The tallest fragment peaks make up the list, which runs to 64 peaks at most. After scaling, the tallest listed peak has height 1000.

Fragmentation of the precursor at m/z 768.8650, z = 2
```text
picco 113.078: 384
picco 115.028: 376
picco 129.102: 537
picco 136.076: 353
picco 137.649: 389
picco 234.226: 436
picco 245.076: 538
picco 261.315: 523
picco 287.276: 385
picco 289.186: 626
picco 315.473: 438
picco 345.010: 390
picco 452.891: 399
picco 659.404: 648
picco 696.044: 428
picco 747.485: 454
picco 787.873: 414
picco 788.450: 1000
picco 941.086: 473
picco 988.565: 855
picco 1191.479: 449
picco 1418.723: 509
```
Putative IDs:
1) GSDEC(+57.02)SIESIAVAAK, very likely, 90%
PTMs: carbamidomethylation on C5
Calculated monoisotopic mass: 1535.7137 Da
Matched intensity: 33%
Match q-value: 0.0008
Species: Sparus aurata
Precursor neutral mass: 1535.715 Da
Fragment assignments:
289.186	y3
659.404	y7
788.450	y8
988.565	y10
129.102	y1-18

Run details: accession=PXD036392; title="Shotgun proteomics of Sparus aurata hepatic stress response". Taxon: Sparus aurata. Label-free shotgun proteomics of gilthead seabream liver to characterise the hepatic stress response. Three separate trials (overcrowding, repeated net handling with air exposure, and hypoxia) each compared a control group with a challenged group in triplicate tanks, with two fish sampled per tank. Conditions of this sample: material: liver; trial: net handling; time: 45 days. For digestion, trypsin was used. MS instrument: Q Exactive.